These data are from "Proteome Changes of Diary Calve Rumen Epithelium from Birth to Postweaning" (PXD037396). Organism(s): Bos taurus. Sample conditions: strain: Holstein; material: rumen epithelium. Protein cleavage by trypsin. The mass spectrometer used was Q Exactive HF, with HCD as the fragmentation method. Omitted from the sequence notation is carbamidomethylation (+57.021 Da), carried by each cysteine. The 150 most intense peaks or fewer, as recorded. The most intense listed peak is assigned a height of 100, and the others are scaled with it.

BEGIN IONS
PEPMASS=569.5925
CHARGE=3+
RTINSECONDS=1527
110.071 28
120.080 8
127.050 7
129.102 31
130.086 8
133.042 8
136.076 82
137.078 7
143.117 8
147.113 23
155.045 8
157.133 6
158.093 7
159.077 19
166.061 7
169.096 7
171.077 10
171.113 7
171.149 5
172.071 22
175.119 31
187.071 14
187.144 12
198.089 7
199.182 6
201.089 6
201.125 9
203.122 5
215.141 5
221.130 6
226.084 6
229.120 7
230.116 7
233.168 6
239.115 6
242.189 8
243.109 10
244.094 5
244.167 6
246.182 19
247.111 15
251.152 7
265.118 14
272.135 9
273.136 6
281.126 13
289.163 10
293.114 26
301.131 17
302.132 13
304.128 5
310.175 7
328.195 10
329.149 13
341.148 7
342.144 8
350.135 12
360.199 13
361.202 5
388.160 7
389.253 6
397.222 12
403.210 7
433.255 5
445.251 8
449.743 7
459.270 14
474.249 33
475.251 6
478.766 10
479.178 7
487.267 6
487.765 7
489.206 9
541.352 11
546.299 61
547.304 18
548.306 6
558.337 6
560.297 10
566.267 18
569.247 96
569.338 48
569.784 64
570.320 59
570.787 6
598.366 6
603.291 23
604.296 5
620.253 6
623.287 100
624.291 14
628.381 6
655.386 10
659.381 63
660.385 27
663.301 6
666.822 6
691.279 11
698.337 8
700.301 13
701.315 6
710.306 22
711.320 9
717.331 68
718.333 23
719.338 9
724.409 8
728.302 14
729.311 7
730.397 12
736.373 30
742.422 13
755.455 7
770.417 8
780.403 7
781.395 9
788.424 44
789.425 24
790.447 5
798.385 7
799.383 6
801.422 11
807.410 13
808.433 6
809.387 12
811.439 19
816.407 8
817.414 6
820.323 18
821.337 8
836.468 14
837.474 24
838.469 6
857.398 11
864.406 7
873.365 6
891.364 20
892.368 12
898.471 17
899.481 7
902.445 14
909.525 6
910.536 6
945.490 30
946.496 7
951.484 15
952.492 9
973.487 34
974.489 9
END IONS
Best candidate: YSHTMAEAVNEARPM (99%)
Formula: C71H111N21O24S2
Matched intensity: 19%
From protein: Alpha-2-macroglobulin like 1 (A2ML1, F1MB32)
Protein's organism: Bos taurus
Measured neutral mass: 1705.756 Da
Specificity: one end was not made by the enzyme
Residues the ladder does not order: Y1-H3, P14-M15
Explained peaks: 110.07 Imm-H, 136.08 Imm-Y, 137.08 Imm-Y iso1, 247.11 y2, 388.16 b3, 403.21 y3, 474.25 y4, 475.25 y4 iso1, 489.21 b4, 603.29 y5, 604.30 y5 iso1, 620.25 b5, 691.28 b6, 700.30 y6-NH3, 717.33 y6, 718.33 y6 iso1, 719.34 y6 iso2, 798.39 y7-H2O, 799.38 y7-H2O iso1, 816.41 y7, 817.41 y7 iso1, 820.32 b7, 873.37 b8-H2O, 891.36 b8, 892.37 b8 iso1